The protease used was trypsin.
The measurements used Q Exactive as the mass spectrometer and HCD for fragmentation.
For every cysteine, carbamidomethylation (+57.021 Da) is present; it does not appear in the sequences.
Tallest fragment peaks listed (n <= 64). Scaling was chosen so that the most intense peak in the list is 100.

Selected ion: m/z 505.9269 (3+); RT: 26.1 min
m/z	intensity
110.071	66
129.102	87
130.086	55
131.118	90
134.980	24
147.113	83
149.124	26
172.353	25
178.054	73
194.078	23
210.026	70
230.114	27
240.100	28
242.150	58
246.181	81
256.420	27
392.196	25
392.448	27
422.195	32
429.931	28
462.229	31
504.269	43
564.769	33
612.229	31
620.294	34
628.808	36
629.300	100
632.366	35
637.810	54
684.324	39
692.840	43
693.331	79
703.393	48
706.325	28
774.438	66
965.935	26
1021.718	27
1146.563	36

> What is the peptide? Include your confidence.
IQQENEAAKEEVK
Conf.: confident, 99%

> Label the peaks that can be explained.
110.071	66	?
129.102	87	y1-H2O
130.086	55	y1-NH3
131.118	90	?
134.980	24	?
147.113	83	y1
149.124	26	?
172.353	25	?
178.054	73	?
194.078	23	?
210.026	70	?
230.114	27	?
240.100	28	?
242.150	58	b2
246.181	81	y2
256.420	27	?
392.196	25	?
392.448	27	?
422.195	32	?
429.931	28	?
462.229	31	?
504.269	43	y4
564.769	33	y10-H2O^2
612.229	31	?
620.294	34	?
628.808	36	y11-H2O^2
629.300	100	y11-NH3^2
632.366	35	y5
637.810	54	y11^2
684.324	39	?
692.840	43	y12-H2O^2
693.331	79	y12-NH3^2
703.393	48	y6
706.325	28	?
774.438	66	y7
965.935	26	?
1021.718	27	?
1146.563	36	y10

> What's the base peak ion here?
The peak at m/z 629.300 comes from y11-NH3^2, that is, the last 11 residues (QENEAAKEEVK), charge 2+ after loss of ammonia.

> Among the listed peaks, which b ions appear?
b2.

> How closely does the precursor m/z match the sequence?
From the calculated m/z, 505.9265, an error of +0.8 ppm follows.

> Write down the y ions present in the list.
y1, y2, y4, y5, y6, y7, y10 and y11.